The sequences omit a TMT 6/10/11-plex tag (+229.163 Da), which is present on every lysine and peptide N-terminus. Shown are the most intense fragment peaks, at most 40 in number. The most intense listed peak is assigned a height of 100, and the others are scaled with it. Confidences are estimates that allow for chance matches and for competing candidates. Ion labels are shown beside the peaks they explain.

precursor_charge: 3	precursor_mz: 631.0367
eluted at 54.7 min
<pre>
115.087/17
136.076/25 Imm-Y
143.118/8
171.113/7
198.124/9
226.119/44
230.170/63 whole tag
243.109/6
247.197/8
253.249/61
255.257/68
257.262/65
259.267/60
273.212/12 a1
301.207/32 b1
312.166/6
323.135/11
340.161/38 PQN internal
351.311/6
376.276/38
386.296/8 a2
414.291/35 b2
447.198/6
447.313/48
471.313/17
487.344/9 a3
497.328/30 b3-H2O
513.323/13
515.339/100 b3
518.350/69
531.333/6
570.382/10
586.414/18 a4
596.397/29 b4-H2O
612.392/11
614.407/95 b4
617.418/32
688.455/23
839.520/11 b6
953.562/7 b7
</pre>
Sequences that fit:
  ALTVPQNYAVAAKS | 65%
  none of these | 35%
Measured neutral mass: 1890.088 Da

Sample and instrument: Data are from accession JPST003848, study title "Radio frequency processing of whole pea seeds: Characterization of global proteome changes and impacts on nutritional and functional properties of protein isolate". Sample species: Lathyrus oleraceus subsp. oleraceus. Protease: trypsin. Source instrument: Q Exactive.